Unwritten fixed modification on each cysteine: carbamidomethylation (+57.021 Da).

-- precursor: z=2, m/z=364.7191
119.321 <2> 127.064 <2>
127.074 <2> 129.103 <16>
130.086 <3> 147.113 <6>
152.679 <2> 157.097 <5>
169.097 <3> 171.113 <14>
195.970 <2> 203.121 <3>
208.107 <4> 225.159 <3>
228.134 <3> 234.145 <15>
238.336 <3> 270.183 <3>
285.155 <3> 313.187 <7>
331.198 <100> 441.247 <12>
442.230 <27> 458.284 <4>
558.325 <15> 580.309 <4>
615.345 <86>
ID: LGVQPSK (99%)
Monoisotopic mass: 727.4228 Da; Mass error: +1.1 ppm; From protein: Melanoma-associated antigen F1 (MAGEF1, Q9HAY2); Organism: Homo sapiens; Observed mass: 727.424 Da
Ions assigned:
* 129.103 = y1-18
* 130.086 = y1-17
* 147.113 = y1
* 157.097 = int. GV
* 171.113 = b2
* 228.134 = int. VQ
* 234.145 = y2
* 270.183 = b3
* 285.155 = int. GVQ
* 313.187 = y3-18
* 331.198 = y3
* 441.247 = y4-18
* 442.230 = y4-17
* 558.325 = y5
* 615.345 = y6

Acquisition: Source species: Homo sapiens. Proteins were digested with trypsin. Fragmentation mode: HCD.